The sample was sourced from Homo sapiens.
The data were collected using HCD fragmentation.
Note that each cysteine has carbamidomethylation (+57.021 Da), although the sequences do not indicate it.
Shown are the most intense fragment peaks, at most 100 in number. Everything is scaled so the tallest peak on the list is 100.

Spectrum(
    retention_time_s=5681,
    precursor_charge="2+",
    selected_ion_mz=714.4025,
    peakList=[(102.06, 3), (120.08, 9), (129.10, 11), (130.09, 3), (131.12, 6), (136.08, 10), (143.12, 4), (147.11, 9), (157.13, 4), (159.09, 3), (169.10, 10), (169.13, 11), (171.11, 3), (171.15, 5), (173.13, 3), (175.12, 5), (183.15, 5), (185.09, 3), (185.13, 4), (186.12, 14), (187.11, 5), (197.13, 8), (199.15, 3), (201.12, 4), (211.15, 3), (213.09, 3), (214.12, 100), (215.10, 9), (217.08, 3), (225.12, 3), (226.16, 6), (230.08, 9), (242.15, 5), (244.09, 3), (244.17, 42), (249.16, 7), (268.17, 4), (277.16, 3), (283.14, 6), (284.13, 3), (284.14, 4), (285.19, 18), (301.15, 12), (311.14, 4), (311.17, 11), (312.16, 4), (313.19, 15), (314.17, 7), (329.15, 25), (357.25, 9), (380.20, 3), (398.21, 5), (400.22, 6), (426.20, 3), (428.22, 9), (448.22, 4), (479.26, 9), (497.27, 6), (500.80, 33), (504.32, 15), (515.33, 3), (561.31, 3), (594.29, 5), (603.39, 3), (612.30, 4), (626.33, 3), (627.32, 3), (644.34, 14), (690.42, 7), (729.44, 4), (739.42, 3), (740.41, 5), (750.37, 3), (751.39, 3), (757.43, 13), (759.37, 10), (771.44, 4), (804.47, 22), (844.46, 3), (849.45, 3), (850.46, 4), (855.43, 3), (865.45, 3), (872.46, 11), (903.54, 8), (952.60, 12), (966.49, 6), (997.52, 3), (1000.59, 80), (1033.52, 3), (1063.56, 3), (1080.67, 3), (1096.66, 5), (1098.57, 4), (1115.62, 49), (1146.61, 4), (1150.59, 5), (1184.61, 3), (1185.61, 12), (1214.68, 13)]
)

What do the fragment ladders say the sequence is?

Neutral precursor mass: 1426.790 Da, from m/z 714.4025 at charge 2+.

From a start of water plus a proton (19.018), the y ions read from the C-terminal end:
y1 147.11: +128.09 = K
y2 244.17: +97.06 = P
y3 357.25: +113.08 = L/I
y4 504.32: +147.07 = F
y5 603.39: +99.07 = V
y6 690.42: +87.03 = S
y7 804.47: +114.05 = N
y8 903.54: +99.07 = V
y9 1000.59: +97.05 = P
y10 1115.62: +115.03 = D
y11 1214.68: +99.06 = V
Spacing between the final y ion and MH+: 213.12 = a gap (could be G + R, or N + V, in either order)

b ladder (N-terminus first), start = proton (1.007):
b? 214.12: +213.11 = a gap (could be G + R, or N + V, in either order)
b? 313.19: +99.07 = V
b? 428.22: +115.03 = D

Result: <gap 213.11>VDPVNSVFLPK, incomplete where a mass is shown. Leu and Ile weigh the same, so both are written L.

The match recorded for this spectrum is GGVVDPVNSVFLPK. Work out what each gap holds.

- GGV: calculated 213.111, observed 213.11
Calculated mass 1426.782 Da; observed 1426.790 Da.

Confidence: firm, 99%
Fragment annotation: 120.08 = Imm-F, 129.10 = y1-H2O, 130.09 = y1-NH3, 147.11 = y1, 169.10 = internal SV-H2O, 169.13 = internal PV-CO, 171.15 = internal VV-CO, 183.15 = internal LP-CO, 185.09 = internal DP-CO, 186.12 = a3, 187.11 = internal SV, 197.13 = internal PV, 199.15 = internal VV, 211.15 = internal LP, 213.09 = internal DP, 214.12 = b3, 215.10 = internal VD, 226.16 = y2-H2O, 244.17 = y2, 283.14 = internal VNS-H2O, 285.19 = a4, 301.15 = internal VNS, 311.17 = internal PVN, 312.16 = internal VDP, 313.19 = b4, 314.17 = internal VVD, 357.25 = y3, 398.21 = internal PVNS, 400.22 = a5, 426.20 = internal DPVN, 428.22 = b5, 448.22 = internal NSVF, 497.27 = internal PVNSV, 500.80 = y9++, 504.32 = y4, 603.39 = y5, 644.34 = internal PVNSVF, 690.42 = y6, 804.47 = y7, 903.54 = y8, 1000.59 = y9, 1115.62 = y10, 1214.68 = y11